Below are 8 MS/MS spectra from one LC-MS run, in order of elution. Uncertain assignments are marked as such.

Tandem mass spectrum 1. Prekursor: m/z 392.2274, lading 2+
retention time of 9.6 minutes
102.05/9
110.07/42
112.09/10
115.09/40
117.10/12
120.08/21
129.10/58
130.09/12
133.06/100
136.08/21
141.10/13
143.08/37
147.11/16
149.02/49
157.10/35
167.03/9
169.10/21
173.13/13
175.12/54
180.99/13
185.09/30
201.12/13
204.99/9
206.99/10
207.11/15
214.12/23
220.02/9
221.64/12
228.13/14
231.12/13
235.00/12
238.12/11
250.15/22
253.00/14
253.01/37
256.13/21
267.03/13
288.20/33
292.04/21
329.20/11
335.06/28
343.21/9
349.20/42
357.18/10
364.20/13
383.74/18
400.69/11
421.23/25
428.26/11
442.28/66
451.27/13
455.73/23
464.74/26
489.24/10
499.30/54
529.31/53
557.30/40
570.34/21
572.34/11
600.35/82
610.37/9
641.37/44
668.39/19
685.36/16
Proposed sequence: unassigned

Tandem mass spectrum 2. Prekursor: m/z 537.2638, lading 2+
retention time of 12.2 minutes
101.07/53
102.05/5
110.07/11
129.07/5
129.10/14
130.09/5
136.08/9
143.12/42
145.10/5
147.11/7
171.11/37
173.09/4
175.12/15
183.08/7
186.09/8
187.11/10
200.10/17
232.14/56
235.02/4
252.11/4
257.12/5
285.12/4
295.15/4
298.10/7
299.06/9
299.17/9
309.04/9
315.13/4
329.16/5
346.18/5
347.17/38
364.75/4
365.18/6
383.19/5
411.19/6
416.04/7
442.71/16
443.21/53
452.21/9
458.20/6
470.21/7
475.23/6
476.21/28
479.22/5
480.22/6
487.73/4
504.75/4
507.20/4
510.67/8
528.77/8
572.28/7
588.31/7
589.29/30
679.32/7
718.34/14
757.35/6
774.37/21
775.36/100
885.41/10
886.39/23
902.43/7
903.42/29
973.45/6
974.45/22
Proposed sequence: no confident match
Seems to contain ions of: VAQGELENGR, charge 2, m/z 536.77; its peaks: b2 171.11, y1 175.12, y2 232.14, b3 299.17, y3 346.18, y4 475.23, y5 588.31, y7 774.37, y8 902.43

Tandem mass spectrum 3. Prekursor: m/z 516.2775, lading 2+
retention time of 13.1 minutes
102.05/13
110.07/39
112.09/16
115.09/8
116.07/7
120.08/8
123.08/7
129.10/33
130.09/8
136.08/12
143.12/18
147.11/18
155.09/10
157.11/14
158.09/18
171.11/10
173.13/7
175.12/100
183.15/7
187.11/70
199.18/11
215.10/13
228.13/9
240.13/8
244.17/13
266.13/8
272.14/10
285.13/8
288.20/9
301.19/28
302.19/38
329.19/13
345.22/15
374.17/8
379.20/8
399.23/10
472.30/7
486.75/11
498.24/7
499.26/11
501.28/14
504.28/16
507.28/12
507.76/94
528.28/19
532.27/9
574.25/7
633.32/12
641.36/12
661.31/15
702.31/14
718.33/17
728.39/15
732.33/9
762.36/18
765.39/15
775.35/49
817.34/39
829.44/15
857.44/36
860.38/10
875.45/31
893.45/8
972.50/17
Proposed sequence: RLTEEVER, probability 0.85; or none of these, probability 0.15
Assigned peaks:
- y1, 175.12
- y4, 532.27
- y5, 661.31
- y6, 762.36
- y7, 875.45
- b6, 728.39
- b7, 857.44
- y1-18, 157.11
- y1-17, 158.09
- a7, 829.44
- parent-18^2+, 507.28
- parent-17^2+, 507.76
- immonium E, 102.05
- immonium R-17, 112.09

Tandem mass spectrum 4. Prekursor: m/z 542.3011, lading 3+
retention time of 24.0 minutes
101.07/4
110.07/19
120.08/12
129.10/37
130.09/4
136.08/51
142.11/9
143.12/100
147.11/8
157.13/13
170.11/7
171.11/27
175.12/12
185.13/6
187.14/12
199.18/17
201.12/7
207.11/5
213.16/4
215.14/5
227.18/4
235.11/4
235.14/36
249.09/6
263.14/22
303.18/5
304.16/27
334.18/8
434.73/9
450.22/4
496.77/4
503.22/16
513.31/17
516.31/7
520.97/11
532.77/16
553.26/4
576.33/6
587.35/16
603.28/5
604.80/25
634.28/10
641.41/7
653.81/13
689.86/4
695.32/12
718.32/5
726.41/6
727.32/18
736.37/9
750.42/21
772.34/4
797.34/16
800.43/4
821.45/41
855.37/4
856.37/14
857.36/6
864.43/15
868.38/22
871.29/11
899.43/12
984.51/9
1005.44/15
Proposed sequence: RPDAAGGM[Oxidation]LVKPLAGR, probability 0.60; or none of these, probability 0.40
Assigned peaks:
- y1, 175.12
- y3, 303.18
- y5, 513.31
- y6, 641.41
- b8, 772.34
- parent-64^3+, 520.97

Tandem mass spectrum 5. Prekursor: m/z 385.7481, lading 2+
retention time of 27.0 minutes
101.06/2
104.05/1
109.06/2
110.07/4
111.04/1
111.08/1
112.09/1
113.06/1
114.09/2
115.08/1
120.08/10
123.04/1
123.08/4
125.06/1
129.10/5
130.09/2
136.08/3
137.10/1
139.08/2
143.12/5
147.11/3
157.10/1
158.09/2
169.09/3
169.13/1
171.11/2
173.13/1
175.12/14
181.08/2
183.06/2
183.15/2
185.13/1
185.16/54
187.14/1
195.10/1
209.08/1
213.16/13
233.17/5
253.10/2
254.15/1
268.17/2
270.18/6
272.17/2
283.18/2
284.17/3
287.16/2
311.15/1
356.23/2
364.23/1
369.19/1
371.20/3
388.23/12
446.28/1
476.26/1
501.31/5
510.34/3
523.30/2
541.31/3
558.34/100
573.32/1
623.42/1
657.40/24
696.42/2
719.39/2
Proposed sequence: IVGLGGVR, probability 0.90
Assigned peaks:
- y1, 175.12
- y4, 388.23
- y5, 501.31
- y6, 558.34
- y7, 657.40
- b2, 213.16
- b3, 270.18
- y1-17, 158.09
- y4-17, 371.20
- y6-17, 541.31
- a2, 185.16
- int(VG-28), 129.10
- int(GL-28), 143.12
- int(VG), 157.10
- int(GL), 171.11
- immonium R-17, 112.09

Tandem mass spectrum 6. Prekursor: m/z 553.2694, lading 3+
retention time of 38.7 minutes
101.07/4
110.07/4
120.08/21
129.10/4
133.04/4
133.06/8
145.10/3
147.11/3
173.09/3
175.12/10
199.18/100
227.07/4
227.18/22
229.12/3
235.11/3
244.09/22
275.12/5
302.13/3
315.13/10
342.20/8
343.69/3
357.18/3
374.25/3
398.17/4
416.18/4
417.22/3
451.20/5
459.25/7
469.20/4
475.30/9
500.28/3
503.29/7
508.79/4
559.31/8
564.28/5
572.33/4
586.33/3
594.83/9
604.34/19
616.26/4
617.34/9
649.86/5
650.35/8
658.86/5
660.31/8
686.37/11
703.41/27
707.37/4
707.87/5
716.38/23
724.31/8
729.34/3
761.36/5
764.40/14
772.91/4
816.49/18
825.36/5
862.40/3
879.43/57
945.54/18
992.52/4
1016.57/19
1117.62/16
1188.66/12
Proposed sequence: not identified
Seems to contain ions of: LIDQATAEIVETAKR, charge 3, m/z 553.31; its peaks: y1 175.12, b2 227.18, b3 342.20, y3 374.25, y4 475.30, y5 604.34, y6 703.41, y7 816.49, y8 945.54, y9 1016.57, y10 1117.62, y11 1188.66

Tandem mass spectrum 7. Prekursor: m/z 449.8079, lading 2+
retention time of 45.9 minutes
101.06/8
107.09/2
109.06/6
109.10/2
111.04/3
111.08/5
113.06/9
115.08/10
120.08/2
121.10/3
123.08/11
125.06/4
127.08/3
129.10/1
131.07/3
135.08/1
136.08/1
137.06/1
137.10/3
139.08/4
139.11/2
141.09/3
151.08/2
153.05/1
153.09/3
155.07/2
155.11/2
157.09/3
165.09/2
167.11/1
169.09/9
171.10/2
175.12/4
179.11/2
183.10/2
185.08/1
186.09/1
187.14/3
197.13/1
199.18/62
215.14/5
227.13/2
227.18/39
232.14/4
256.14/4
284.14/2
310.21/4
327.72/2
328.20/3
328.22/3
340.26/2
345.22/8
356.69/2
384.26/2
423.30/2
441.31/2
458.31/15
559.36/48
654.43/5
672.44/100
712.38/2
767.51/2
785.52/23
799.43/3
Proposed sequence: ILLTLLGR, probability 0.99
Assigned peaks:
- y1, 175.12
- y2, 232.14
- y3, 345.22
- y4, 458.31
- y5, 559.36
- y6, 672.44
- y7, 785.52
- b2, 227.18
- b3, 340.26
- b4, 441.31
- y3-17, 328.20
- y6-18, 654.43
- y6-18^2+, 327.72
- y7-18, 767.51
- y7-18^2+, 384.26
- b4-18, 423.30
- a2, 199.18
- int(LT-28), 187.14
- int(LT-18), 197.13
- int(LT), 215.14
- int(LLT-18), 310.21
- int(LLT), 328.22

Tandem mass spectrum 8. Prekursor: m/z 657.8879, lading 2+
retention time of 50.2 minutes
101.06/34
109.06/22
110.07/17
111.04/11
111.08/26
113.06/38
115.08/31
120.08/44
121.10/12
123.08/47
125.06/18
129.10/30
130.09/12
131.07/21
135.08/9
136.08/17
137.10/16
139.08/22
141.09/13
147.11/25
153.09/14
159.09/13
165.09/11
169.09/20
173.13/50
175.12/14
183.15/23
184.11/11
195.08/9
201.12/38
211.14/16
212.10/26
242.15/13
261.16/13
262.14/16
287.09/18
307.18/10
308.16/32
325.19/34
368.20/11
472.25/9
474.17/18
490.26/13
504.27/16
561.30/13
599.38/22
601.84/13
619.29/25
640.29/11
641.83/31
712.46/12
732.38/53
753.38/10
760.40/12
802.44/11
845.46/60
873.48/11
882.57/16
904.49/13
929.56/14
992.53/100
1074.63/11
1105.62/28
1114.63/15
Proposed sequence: SLTMAVLPLLEK, probability 0.70; or none of these, probability 0.30
Assigned peaks:
- y1, 147.11
- y5, 599.38
- y6, 712.46
- y8, 882.57
- b2, 201.12
- y1-18, 129.10
- y1-17, 130.09
- a2, 173.13
Likely interfering peptide: NPLFLLDEIDK, charge 2, m/z 658.86; its peaks: b2 212.10, y2 262.14, b3 325.19, b4 472.25, y4 504.27, y5 619.29, y6 732.38, y7 845.46, y8 992.53, y9 1105.62

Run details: The proteins had been digested by trypsin. Measured on Orbitrap Exploris 480 (HCD).